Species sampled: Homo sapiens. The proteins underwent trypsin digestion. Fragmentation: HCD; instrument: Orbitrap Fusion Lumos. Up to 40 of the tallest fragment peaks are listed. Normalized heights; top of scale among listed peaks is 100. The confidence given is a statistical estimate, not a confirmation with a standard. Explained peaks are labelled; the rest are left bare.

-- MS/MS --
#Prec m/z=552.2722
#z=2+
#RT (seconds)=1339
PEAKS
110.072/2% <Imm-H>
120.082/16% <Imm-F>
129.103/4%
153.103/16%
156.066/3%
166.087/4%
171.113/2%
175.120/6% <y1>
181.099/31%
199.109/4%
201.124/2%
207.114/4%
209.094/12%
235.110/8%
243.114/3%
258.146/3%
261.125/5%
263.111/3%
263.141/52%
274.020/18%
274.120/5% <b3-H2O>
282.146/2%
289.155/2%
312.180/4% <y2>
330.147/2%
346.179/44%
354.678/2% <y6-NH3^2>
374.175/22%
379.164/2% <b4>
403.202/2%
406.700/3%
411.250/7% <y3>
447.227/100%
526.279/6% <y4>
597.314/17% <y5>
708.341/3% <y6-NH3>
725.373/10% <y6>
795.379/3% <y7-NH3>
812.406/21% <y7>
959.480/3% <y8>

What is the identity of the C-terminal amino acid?
Arginine (R).

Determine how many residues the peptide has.
The peptide has 10 residues.

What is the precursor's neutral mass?
That works out to 1102.530 Da: (m/z − 1.00728) × 2.

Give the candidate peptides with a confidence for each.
{"GSFSQADVHR": 0.99}

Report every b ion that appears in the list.
b4.